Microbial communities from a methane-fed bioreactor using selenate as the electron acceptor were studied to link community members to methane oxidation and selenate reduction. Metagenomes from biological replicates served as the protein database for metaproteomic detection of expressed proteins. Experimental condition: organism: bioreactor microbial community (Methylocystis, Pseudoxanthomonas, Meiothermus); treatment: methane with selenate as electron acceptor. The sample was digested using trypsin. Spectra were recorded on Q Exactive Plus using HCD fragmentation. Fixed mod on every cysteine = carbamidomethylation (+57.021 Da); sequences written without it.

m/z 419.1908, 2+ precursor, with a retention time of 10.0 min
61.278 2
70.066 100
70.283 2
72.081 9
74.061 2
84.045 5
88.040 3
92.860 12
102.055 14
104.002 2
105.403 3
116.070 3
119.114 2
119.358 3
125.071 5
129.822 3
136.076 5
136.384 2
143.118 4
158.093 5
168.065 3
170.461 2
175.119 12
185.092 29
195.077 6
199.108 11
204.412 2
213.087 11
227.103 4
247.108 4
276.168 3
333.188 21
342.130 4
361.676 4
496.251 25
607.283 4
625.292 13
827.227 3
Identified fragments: 70.07 -> imm. P, 74.06 -> imm. T, 84.05 -> imm. E-H2O, 88.04 -> a1, 102.06 -> imm. E, 136.08 -> imm. Y, 158.09 -> y1-NH3, 175.12 -> y1, 185.09 -> a2, 195.08 -> b2-H2O, 199.11 -> internal PE-CO, 213.09 -> b2, 227.10 -> internal PE, 276.17 -> y2, 333.19 -> y3, 342.13 -> b3, 361.68 -> y6++, 496.25 -> y4, 607.28 -> y5-H2O, 625.29 -> y5
First choice: DPEYGTR
Conf.: 0.99
PTMs: none
Calculated monoisotopic mass: 836.3664 Da
Mass error: +0.7 ppm
Share of listed intensity explained: 81%
Bond coverage: 6 of 6